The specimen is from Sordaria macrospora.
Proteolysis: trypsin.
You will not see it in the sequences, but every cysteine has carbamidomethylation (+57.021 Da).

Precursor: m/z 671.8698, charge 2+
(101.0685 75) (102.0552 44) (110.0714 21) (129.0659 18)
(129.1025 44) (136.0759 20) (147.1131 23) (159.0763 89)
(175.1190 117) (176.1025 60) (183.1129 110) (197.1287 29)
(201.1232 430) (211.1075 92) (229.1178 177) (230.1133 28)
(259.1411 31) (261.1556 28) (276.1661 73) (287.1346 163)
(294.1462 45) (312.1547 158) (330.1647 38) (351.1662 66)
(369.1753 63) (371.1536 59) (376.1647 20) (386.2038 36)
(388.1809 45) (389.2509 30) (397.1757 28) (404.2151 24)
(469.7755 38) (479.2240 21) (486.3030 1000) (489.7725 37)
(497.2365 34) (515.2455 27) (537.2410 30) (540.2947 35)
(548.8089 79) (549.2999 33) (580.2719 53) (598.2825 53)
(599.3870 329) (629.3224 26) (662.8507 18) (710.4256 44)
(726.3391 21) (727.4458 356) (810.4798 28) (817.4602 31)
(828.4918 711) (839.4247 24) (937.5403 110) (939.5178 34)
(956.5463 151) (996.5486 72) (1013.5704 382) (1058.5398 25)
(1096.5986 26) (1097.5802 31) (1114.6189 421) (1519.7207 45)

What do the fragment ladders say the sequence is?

The precursor has m/z 671.8698 and charge 2+, which gives a neutral mass of 1341.725 Da.

From a start of water plus a proton (19.018), the y ions read from the C-terminal end:
y1 175.1190: +156.1012 = R
y2 276.1661: +101.0471 = T
y3 389.2509: +113.0848 = L/I
y4 486.3030: +97.0521 = P
y5 599.3870: +113.0840 = L/I
y6 727.4458: +128.0588 = Q
y7 828.4918: +101.0460 = T
y8 956.5463: +128.0545 = Q
y9 1013.5704: +57.0241 = G
y10 1114.6189: +101.0485 = T
Delta (MH+ - last y): 228.11 = perhaps D + L/I, or E + V (order unknown)

From a start of one proton (1.007), the b ions read from the N-terminal end:
b2 229.1178: +228.1105 = perhaps D + L/I, or E + V, or M + P (order unknown)
b3 330.1647: +101.0469 = T
b5 515.2455: +185.0808 = perhaps A + N, or G + Q (order unknown)

Reading, N- to C-terminus: {228.1105}TGQTQLPLTR (unresolved stretches are given as masses). Leu and Ile weigh the same, so both are written L.

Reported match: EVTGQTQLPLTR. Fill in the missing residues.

228.1105 Da is EV, whose residues add up to 228.111.
The whole peptide comes to 1341.725 Da, against 1341.725 measured.

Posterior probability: 0.99
Fragment annotation: a1 (102.0552) | TG internal (159.0763) | y1 (175.1190) | a2 (201.1232) | b2-H2O (211.1075) | b2 (229.1178) | QT internal (230.1133) | y2-NH3 (259.1411) | y2 (276.1661) | TGQ internal (287.1346) | b3-H2O (312.1547) | b3 (330.1647) | b4-H2O (369.1753) | VTGQ internal (386.2038) | TGQT internal (388.1809) | y3 (389.2509) | y8-H2O++ (469.7755) | y4 (486.3030) | b5-H2O (497.2365) | b5 (515.2455) | y10-H2O++ (548.8089) | y10-NH3++ (549.2999) | b6-H2O (598.2825) | y5 (599.3870) | b7-H2O (726.3391) | y6 (727.4458) | y7-H2O (810.4798) | y7 (828.4918) | b8-H2O (839.4247) | y8-NH3 (939.5178) | y8 (956.5463) | y9-NH3 (996.5486) | y9 (1013.5704) | y10-H2O (1096.5986) | y10 (1114.6189)